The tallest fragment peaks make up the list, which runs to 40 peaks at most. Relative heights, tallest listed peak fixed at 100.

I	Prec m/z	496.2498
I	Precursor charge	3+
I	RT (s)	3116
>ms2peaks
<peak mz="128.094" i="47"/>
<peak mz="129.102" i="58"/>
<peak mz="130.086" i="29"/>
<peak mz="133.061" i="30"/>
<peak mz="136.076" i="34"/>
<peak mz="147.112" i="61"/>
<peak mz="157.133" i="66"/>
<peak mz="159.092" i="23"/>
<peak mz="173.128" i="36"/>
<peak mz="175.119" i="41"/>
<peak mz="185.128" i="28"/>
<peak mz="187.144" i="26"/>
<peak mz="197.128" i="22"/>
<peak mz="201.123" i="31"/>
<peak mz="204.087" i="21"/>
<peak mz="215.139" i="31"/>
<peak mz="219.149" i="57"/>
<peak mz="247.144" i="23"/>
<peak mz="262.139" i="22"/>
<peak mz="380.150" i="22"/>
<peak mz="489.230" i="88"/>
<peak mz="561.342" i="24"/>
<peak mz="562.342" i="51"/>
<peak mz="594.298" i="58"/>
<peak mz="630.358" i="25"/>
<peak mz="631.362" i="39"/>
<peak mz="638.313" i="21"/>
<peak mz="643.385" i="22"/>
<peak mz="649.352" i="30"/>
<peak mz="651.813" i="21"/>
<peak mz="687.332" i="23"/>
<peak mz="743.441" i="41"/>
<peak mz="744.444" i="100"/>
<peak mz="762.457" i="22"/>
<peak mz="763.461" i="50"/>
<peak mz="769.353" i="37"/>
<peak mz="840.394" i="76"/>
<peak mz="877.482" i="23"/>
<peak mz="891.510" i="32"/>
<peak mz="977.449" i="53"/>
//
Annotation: {"147.112": "y1 +K", "262.139": "y2 +D", "638.313": "y6", "769.353": "y7 +M", "840.394": "y8 +A", "977.449": "y9 +H", "489.230": "y9²⁺", "594.298": "y11²⁺ +PL", "651.813": "y12²⁺ +D", "687.332": "y13²⁺ +A", "185.128": "b2 +LA", "129.102": "y1-H2O", "130.086": "y1-NH3", "157.133": "a2"}
Possible identities: {"LADPLHAMASAFDK": "99%"}
Mods: none
Molecular formula: C66H103N17O20S
Theoretical neutral mass: 1485.7286 Da
Precursor error: -0.7 ppm
Intensity explained: 42%
Bonds covered: 9 of 13
Precursor neutral mass: 1485.728 Da

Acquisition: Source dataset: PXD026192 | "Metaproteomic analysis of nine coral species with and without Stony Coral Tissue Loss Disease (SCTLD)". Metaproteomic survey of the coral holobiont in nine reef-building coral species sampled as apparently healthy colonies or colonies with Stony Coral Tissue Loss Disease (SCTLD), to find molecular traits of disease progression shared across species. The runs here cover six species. Conditions of this sample: organism: Dichocoenia stokesii; material: coral nubbin (tissue with skeleton). Digestion protease: trypsin. For these measurements the instrument was Orbitrap Fusion Lumos.